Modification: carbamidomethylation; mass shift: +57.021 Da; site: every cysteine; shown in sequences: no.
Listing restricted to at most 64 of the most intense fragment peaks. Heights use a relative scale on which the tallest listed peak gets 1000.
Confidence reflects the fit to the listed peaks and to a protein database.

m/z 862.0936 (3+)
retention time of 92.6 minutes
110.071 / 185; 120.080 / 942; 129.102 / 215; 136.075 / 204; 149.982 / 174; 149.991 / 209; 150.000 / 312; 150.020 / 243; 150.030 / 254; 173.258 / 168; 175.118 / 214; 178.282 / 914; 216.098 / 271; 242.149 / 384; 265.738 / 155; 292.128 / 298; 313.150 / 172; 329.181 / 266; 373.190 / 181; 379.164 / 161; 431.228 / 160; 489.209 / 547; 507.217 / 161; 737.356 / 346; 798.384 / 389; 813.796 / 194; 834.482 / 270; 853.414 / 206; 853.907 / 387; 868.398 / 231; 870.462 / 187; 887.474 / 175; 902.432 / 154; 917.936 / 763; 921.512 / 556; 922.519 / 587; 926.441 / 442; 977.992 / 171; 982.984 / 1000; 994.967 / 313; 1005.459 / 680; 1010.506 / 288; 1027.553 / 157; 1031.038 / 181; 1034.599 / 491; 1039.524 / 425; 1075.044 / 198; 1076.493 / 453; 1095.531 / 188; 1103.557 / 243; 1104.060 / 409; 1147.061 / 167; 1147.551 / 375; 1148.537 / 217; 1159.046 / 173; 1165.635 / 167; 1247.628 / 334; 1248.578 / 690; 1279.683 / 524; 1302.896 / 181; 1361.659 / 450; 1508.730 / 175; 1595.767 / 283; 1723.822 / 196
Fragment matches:
| m/z | ion |
|---|---|
| 110.071 | immonium H |
| 120.080 | immonium F |
| 175.118 | y1+ |
| 216.098 | int QS |
| 242.149 | int LQ |
| 292.128 | b3+ |
| 329.181 | int SGAL |
| 379.164 | b4+ |
| 489.209 | b6-H2O+ |
| 507.217 | b6+ |
| 737.356 | y6+ |
| 798.384 | y14++ |
| 853.414 | y15-H2O++ |
| 853.907 | y15-NH3++ |
| 868.398 | y7+ |
| 917.936 | y16-NH3++ |
| 926.441 | y16++ |
| 982.984 | y17++ |
| 1005.459 | y8+ |
| 1039.524 | y18++ |
| 1075.044 | y19++ |
| 1076.493 | y9+ |
| 1103.557 | y20++ |
| 1104.060 | y20++ iso1 |
| 1147.061 | y21++ |
| 1248.578 | y11+ |
| 1361.659 | y12+ |
| 1508.730 | y13+ |
| 1595.767 | y14+ |
| 1723.822 | y15+ |
Candidate: SGFSGALLQQSFLTAAHMSEQFAR, 99%
Modifications: none
Chemical formula: C114H174N32O35S
Theoretical neutral mass: 2583.2540 Da
Precursor error: +1.9 ppm
Intensity explained: 56%
Bond coverage: 16 of 23
Precursor neutral mass: 2583.259 Da
Order taken from the database: S1-F3, T14-A15, S19-A23

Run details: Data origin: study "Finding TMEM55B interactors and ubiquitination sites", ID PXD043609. Taxonomy: Homo sapiens. Sample details: strain: U2OS; material: cells; genotype: overexpression of TMEM55B-GFP; extract: GFP immunoprecipitation, gel bands. Protease used: trypsin. Run on Orbitrap Fusion Lumos, fragmented with HCD.